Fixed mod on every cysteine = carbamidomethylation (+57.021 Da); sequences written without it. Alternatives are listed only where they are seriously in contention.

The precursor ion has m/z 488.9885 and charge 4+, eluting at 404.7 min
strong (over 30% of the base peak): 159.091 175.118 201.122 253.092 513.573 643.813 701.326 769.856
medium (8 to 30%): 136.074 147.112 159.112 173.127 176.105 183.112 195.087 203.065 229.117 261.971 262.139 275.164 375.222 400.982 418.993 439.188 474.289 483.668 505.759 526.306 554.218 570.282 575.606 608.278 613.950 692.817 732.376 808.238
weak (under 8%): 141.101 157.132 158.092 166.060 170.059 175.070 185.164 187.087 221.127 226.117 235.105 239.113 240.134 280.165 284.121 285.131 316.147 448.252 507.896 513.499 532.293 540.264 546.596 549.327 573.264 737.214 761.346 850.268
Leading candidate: IDSVHDFENFAEAFRR (confident, 99%)
Molecular formula: C87H125N25O27
Monoisotopic mass: 1951.9177 Da
Intensity explained: 57%
Order not shown by the fragments: N9-E12, A13-R15
Fragment assignments: 158.092 [y1-NH3]; 175.070 [DS-CO internal]; 175.118 [y1]; 201.122 [a2]; 203.065 [DS internal]; 229.117 [b2]; 253.092 [HD internal]; 275.164 [y4++]; 316.147 [b3]; 439.188 [DSVH internal]; 505.759 [y8++]; 513.573 [y12+++]; 532.293 [y4-NH3]; 546.596 [y13+++]; 549.327 [y4]; 570.282 [y9++]; 575.606 [y14+++]; 613.950 [y15+++]; 643.813 [y10++]; 692.817 [y11-NH3++]; 701.326 [y11++]; 732.376 [y6-NH3]; 761.346 [y12-NH3++]; 769.856 [y12++]

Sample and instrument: The biological source of the sample is Trichoplax sp. H2. Sample details: material: whole animals. enzyme=trypsin. Spectra from Q Exactive, fragmentation method HCD.